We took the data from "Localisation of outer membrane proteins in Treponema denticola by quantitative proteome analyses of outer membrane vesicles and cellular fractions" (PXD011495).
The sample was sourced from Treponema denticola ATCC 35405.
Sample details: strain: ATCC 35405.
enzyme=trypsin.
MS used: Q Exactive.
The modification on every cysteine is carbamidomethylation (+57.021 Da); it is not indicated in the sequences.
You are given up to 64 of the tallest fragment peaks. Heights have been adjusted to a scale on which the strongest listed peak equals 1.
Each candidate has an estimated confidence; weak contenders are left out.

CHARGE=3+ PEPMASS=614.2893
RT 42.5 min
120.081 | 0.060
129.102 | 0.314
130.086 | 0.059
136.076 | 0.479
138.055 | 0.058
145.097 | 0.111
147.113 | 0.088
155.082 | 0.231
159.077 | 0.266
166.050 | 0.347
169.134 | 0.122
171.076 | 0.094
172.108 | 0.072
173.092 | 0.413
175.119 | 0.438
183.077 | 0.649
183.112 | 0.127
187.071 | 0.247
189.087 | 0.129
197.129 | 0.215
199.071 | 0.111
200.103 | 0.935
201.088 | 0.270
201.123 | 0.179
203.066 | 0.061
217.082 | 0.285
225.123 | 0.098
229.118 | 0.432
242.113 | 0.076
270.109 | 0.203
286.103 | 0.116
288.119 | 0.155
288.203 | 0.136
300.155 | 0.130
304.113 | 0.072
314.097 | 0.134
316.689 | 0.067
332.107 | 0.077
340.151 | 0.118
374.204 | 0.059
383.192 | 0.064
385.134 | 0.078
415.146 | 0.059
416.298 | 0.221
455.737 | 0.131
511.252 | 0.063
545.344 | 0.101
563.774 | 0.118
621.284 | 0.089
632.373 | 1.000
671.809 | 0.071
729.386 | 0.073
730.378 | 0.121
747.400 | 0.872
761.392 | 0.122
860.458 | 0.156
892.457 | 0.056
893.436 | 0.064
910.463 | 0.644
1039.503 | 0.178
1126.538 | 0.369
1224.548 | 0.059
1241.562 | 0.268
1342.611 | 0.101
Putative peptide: AQLDATDSEYDSEKLR, confident, 99%
Modifications: none; Theoretical neutral mass: 1839.8487 Da; Precursor mass error: -1.4 ppm; Share of listed intensity explained: 81%; Bonds covered: 12 of 15; Protein: Chaperonin GroEL (groEL, Q73NH7); Protein positions: 350-365; Neutral mass: 1839.846 Da; Residues whose order the peaks leave open: A1-Q2, L3-A5
Explained peaks:
120.081 | 0.060 (none)
129.102 | 0.314 (none)
130.086 | 0.059 (none)
136.076 | 0.479 (imm(Y))
138.055 | 0.058 (none)
145.097 | 0.111 (internal AT-CO)
147.113 | 0.088 (none)
155.082 | 0.231 (internal AT-H2O)
159.077 | 0.266 (internal DA-CO)
166.050 | 0.347 (none)
169.134 | 0.122 (none)
171.076 | 0.094 (none)
172.108 | 0.072 (a2)
173.092 | 0.413 (internal AT)
175.119 | 0.438 (y1)
183.077 | 0.649 (b2-NH3)
183.112 | 0.127 (none)
187.071 | 0.247 (internal DA)
189.087 | 0.129 (internal TD-CO)
197.129 | 0.215 (none)
199.071 | 0.111 (internal TD-H2O)
200.103 | 0.935 (b2)
201.088 | 0.270 (none)
201.123 | 0.179 (internal LD-CO)
203.066 | 0.061 (internal DS)
217.082 | 0.285 (internal TD)
225.123 | 0.098 (none)
229.118 | 0.432 (internal LD)
242.113 | 0.076 (none)
270.109 | 0.203 (internal DAT-H2O)
286.103 | 0.116 (internal TDS-H2O)
288.119 | 0.155 (internal DAT)
288.203 | 0.136 (y2)
300.155 | 0.130 (internal LDA)
304.113 | 0.072 (internal TDS)
314.097 | 0.134 (internal DSE-H2O)
316.689 | 0.067 (y5^2)
332.107 | 0.077 (internal DSE)
340.151 | 0.118 (none)
374.204 | 0.059 (y6^2)
383.192 | 0.064 (none)
385.134 | 0.078 (none)
415.146 | 0.059 (none)
416.298 | 0.221 (y3)
455.737 | 0.131 (y7^2)
511.252 | 0.063 (y8-H2O^2)
545.344 | 0.101 (y4)
563.774 | 0.118 (y9^2)
621.284 | 0.089 (y10^2)
632.373 | 1.000 (y5)
671.809 | 0.071 (y11^2)
729.386 | 0.073 (y6-H2O)
730.378 | 0.121 (y6-NH3)
747.400 | 0.872 (y6)
761.392 | 0.122 (none)
860.458 | 0.156 (none)
892.457 | 0.056 (y7-H2O)
893.436 | 0.064 (y7-NH3)
910.463 | 0.644 (y7)
1039.503 | 0.178 (y8)
1126.538 | 0.369 (y9)
1224.548 | 0.059 (y10-NH3)
1241.562 | 0.268 (y10)
1342.611 | 0.101 (y11)